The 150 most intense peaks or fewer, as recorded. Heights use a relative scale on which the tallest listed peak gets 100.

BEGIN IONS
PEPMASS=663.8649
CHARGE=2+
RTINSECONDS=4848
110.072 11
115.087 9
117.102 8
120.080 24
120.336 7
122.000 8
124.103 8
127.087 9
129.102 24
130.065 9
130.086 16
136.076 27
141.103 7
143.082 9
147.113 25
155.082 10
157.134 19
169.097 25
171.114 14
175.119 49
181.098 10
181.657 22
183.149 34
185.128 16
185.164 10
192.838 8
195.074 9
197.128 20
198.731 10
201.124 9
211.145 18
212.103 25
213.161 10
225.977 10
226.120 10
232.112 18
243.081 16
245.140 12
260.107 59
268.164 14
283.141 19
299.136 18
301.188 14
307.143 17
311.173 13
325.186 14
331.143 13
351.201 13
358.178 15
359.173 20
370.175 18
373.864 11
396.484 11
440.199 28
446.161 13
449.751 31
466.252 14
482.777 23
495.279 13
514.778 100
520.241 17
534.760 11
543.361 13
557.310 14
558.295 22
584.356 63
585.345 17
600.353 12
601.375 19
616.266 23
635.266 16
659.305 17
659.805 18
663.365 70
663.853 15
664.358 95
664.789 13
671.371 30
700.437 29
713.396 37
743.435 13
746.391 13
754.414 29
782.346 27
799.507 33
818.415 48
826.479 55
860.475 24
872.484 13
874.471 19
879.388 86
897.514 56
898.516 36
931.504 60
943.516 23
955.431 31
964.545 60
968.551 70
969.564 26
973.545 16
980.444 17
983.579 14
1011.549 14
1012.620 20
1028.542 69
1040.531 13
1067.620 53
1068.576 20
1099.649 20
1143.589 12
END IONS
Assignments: 175.119 [y(1)+]; 584.356 [y(6)+]; 713.396 [y(7)+]; 826.479 [y(8)+]; 897.514 [y(9)+]; 968.551 [y(10)+]; 1067.620 [y(11)+]; 260.107 [b(2)+]; 359.173 [b(3)+]; 232.112 [a(2)+]; 331.143 [internal C[+57.0215]VA]; 898.516 [y(9)+ 13C]
Candidate sequences:
#1 VC[+57.0215]VAALEPAAGLR, probability 0.99
Modifications: carbamidomethylation on C2 | Formula: C57H99N17O17S | Precursor error: +2.0 ppm | Share of listed intensity explained: 20% | Backbone bonds with an ion: 7 of 12 | Species: Mycobacterium tuberculosis | Residues the ladder does not order: V1-C2, P8-L12

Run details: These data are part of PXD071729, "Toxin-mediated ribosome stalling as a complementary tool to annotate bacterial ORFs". The sample comes from Mycobacterium tuberculosis H37Rv. Cultures induced with anhydrotetracycline 36 h, labelled with azidohomoalanine 12 h; newly synthesized proteins captured on alkyne click-chemistry resin, on-column trypsin digestion; label-free LC-MS/MS on Orbitrap Eclipse. Enzyme: trypsin. Data were collected on Orbitrap Eclipse.